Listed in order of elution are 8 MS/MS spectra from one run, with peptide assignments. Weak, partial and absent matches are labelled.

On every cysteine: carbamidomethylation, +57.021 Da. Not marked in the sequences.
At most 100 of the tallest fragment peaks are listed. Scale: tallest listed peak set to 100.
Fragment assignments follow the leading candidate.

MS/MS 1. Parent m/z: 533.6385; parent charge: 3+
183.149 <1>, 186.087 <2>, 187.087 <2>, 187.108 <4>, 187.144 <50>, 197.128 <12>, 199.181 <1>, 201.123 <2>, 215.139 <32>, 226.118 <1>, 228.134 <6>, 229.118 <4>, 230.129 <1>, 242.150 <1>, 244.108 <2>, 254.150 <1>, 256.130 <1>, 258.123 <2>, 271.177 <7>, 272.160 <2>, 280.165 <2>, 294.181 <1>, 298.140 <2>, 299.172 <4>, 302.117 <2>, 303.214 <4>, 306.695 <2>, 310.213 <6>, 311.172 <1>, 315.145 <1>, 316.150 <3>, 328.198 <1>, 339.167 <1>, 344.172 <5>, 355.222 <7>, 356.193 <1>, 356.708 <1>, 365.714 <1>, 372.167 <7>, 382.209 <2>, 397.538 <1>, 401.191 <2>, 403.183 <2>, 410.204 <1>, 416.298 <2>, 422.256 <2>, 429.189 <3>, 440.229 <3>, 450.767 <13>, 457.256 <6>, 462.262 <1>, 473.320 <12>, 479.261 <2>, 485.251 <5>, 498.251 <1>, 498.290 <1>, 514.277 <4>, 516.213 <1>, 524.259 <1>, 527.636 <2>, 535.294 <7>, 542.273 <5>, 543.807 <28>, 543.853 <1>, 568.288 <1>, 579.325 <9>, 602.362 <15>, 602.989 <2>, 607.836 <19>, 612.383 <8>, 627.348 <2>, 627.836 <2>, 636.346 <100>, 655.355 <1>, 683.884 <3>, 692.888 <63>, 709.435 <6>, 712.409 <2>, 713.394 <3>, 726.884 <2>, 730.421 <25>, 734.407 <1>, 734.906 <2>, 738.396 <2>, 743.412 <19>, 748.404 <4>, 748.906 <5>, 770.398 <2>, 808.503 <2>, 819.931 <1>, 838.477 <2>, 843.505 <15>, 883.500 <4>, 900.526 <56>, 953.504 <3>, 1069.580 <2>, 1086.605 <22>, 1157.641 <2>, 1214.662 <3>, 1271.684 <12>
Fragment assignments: 303.214 y2 +KR, 416.298 y3 +L, 473.320 y4 +G, 602.362 y5 +E, 730.421 y6 +Q, 365.714 y6 2+, 843.505 y7 +L, 422.256 y7 2+, 900.526 y8 +G, 450.767 y8 2+, 1086.605 y9 +W, 543.807 y9 2+, 1157.641 y10 +A, 579.325 y10 2+, 1214.662 y11 +G, 607.836 y11 2+, 1271.684 y12 +G, 636.346 y12 2+, 692.888 y13 2+ +I, 462.262 y13 3+, 743.412 y14 2+ +T, 215.139 b2 +LT, 712.409 y6-H2O, 713.394 y6-NH3, 356.708 y6-H2O 2+, 883.500 y8-NH3, 1069.580 y9-NH3, 535.294 y9-NH3 2+, 627.836 y12-NH3 2+, 683.884 y13-H2O 2+, 734.407 y14-H2O 2+, 734.906 y14-NH3 2+, 197.128 b2-H2O, 310.213 b3-H2O, 738.396 b8-H2O, 187.144 a2, 527.636 prec-H2O 3+, 186.087 internal-GGA, 228.134 internal-IGG, 230.129 internal-AW-CO, 242.150 internal-LQ, 244.108 internal-WG, 254.150 internal-TIG-H2O, 258.123 internal-AW, 272.160 internal-TIG, 299.172 internal-GLQ, 315.145 internal-GAW, 372.167 internal-GGAW, 485.251 internal-WGLQ
Candidates:
1. LTIGGAWGLQEGLKR (99%)
Formula: C72H119N21O20
Mass error: -0.2 ppm
Bond coverage: 13 of 14
Source protein: Mitochondrial import inner membrane translocase subunit tim23 (CTHT_0024480, G0S5E1)
Taxon: Chaetomium thermophilum
Peptide ends: one end was not made by the enzyme
Order not shown by the fragments: K14-R15

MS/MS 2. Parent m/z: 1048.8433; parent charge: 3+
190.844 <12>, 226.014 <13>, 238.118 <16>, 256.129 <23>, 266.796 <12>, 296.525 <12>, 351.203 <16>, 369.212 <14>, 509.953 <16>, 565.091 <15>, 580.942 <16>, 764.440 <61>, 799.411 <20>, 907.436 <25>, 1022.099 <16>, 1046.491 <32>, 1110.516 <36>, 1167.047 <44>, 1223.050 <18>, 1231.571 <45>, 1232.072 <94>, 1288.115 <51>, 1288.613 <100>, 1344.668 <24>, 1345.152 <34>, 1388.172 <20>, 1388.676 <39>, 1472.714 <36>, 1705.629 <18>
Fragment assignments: 764.440 y6, 907.436 y15 2+, 1110.516 y18 2+ +ENY, 1167.047 y19 2+ +L, 1231.571 y20 2+ +E, 1288.115 y21 2+ +I, 1344.668 y22 2+ +I, 1388.172 y23 2+ +S, 1223.050 y20-NH3 2+, 238.118 internal-PAS-H2O, 256.129 internal-PAS, 369.212 internal-PASI, 1232.072 y20 2+ 13C, 1288.613 y21 2+ 13C, 1388.676 y23 2+ 13C
Candidates:
1. EAPASIIELENYGCPFSRTEDGKIYQR as its M+1 isotope (90%)
Formula: C137H211N37O46S
Bond coverage: 8 of 26
Source protein: Succinate dehydrogenase [ubiquinone] flavoprotein subunit, mitochondrial (CTHT_0057970, G0SCP6)
Taxon: Chaetomium thermophilum
Order not shown by the fragments: E1-A4, E10-Y12, G13-D21, G22-R27

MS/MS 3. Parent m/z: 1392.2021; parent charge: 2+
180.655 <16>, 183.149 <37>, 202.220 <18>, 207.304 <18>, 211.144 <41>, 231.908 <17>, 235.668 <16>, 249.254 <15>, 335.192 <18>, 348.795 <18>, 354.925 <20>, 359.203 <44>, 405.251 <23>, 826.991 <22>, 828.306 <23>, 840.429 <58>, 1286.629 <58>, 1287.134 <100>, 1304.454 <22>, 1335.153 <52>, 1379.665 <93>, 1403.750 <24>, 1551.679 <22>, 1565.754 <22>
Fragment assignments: 359.203 y3 +PSR, 840.429 y7, 1379.665 y12, 1286.629 y23 2+, 1335.153 y24 2+ +P, 211.144 b2 +LP, 405.251 b4 +PP, 1403.750 b13, 183.149 a2, 1287.134 y23 2+ 13C
Candidates:
1. LPPPLTVLEEEGQPEGQQPQQQPSR as its M+1 isotope (90%)
Formula: C120H192N34O42
Bond coverage: 6 of 24
Source protein: Uncharacterized protein (CTHT_0040850, G0SA34)
Taxon: Chaetomium thermophilum
Order not shown by the fragments: L5-Q13, P14-Q18, P19-Q22, P23-R25

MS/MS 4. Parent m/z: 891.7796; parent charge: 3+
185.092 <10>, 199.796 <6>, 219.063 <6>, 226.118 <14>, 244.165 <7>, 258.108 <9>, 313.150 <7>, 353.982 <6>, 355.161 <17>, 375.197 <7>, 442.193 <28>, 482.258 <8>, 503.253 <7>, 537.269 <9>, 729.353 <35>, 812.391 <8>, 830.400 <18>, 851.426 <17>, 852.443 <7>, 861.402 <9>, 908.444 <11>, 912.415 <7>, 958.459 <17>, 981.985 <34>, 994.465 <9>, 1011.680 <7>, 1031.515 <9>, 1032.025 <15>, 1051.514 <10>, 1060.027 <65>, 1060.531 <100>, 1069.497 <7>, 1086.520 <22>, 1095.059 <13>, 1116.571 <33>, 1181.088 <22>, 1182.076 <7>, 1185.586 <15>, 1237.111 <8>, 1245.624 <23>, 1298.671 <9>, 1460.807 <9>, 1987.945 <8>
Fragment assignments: nothing assigned
Candidates: none found

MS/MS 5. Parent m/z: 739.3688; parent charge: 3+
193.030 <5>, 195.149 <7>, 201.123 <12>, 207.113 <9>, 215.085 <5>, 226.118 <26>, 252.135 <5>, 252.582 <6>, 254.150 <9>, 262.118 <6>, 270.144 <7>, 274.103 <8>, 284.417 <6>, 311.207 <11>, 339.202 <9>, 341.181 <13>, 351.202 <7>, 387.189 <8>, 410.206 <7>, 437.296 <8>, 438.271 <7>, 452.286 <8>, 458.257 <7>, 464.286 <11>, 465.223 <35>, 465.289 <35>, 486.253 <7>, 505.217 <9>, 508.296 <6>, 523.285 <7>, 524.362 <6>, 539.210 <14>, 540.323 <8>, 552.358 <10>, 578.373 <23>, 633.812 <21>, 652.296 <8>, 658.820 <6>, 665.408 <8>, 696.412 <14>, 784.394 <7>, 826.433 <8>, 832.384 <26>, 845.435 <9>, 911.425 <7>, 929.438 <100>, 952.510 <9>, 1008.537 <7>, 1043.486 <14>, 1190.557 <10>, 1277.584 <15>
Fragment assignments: nothing assigned
Candidates: none found

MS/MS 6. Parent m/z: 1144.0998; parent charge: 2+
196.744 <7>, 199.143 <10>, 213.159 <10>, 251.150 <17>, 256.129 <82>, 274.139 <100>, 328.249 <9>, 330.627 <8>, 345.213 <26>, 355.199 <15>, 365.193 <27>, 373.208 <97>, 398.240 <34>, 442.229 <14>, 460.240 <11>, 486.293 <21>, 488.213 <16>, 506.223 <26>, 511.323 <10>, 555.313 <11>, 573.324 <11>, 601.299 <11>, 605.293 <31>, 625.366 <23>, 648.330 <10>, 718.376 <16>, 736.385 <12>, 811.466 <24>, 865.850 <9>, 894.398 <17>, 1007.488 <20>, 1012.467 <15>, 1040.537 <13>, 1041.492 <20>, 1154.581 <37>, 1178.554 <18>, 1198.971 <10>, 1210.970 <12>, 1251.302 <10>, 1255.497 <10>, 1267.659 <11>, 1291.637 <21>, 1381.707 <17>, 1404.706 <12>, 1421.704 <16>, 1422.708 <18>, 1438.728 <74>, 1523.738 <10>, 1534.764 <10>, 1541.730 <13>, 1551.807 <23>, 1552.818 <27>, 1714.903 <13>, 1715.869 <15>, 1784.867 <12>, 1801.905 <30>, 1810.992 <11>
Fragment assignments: nothing assigned
Candidates: unassigned

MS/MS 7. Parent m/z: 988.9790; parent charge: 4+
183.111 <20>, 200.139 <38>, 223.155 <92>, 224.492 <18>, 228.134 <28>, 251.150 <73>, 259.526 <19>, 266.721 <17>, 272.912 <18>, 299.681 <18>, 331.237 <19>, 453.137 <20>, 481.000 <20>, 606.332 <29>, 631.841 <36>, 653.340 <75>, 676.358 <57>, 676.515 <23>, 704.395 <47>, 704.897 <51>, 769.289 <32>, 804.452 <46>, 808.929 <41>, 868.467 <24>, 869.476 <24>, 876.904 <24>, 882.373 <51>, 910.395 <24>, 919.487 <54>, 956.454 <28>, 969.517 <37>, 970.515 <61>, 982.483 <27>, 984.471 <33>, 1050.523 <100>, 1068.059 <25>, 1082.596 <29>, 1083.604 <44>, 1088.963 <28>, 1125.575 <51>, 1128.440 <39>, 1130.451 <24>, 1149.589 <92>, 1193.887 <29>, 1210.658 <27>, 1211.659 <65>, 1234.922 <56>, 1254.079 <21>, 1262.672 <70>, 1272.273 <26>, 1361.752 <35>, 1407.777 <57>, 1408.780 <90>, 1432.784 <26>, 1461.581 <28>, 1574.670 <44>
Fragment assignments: 676.358 y6, 804.452 y7 +K, 919.487 y8 +D, 1050.523 y9 +M, 1149.589 y10 +V, 1262.672 y11 +I, 631.841 y11 2+, 1361.752 y12 +V, 1432.784 y13 +A, 251.150 b2 +HI, 769.289 b6, 882.373 b7 +L, 1128.440 b9 +MD, 1461.581 b12 +FDA, 1574.670 b13 +L, 1088.963 b19 2+, 223.155 a2, 228.134 internal-GLG
Candidates:
1. HICDDQLMDFDALKDSQSGLGTAAVIVMDKSTDVVR as its M+2 isotope (90%)
Formula: C166H272N46O59S3
Bond coverage: 15 of 35
Source protein: NADH dehydrogenase [ubiquinone] flavoprotein 1, mitochondrial (CTHT_0040970, G0SA46)
Taxon: Chaetomium thermophilum
Order not shown by the fragments: H1-I2, C3-Q6, M8-D9, F10-A12, K14-G19, L20-A23, S31-R36

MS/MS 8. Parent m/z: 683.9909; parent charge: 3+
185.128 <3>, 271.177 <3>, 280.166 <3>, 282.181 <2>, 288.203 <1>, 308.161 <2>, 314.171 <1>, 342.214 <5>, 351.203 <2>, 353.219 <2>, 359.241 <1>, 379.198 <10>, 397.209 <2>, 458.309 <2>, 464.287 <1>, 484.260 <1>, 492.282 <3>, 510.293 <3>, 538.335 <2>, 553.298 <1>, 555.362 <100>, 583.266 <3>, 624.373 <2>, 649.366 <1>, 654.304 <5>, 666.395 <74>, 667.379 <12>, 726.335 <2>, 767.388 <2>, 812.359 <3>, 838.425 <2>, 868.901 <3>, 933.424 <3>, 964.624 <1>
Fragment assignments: 583.266 y4, 654.304 y5 +A, 767.388 y6 +L, 838.425 y7 +A, 726.335 y12 2+, 812.359 y14 2+ +GD, 868.901 y15 2+ +L, 933.424 y16 2+ +E, 185.128 b2 +AL, 314.171 b3 +E
Candidates:
1. ALELGDLGEYEALAYNMR with a sodium ion in place of a proton (+21.982 Da) (unlocalised) (40%)

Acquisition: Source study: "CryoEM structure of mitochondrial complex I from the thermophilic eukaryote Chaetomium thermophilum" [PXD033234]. Sample from Thermochaetoides thermophila. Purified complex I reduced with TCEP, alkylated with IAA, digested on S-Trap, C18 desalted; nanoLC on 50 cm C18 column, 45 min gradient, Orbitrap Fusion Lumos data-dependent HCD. Conditions of this sample: material: purified mitochondrial complex I. The proteins were cleaved with trypsin. Setup: Orbitrap Fusion Lumos, HCD.